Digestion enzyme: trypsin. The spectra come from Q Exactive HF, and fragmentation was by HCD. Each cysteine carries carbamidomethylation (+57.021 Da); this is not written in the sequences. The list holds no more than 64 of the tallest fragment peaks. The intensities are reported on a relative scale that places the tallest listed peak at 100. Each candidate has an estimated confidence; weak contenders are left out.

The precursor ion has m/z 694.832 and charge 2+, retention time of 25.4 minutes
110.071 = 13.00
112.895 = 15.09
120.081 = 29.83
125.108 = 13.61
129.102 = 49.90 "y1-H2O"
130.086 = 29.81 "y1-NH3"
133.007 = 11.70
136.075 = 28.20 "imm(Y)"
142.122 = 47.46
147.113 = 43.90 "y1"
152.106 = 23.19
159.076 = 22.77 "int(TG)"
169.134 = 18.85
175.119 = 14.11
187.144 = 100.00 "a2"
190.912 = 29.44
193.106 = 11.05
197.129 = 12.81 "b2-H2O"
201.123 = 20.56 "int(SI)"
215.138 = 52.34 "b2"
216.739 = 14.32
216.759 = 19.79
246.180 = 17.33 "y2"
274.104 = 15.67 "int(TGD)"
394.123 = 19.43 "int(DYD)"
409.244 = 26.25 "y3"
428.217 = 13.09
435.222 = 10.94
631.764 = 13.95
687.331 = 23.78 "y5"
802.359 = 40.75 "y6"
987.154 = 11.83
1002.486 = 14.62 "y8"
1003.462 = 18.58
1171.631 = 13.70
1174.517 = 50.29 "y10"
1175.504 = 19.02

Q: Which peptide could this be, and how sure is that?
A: LTGDSIDYDYVK
Confidence: firm, 99%

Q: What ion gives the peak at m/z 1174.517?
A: m/z 1174.517 = y10; the last 10 residues (GDSIDYDYVK), charge 1+.

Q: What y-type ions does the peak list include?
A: y1, y2, y3, y5, y6, y8 and y10.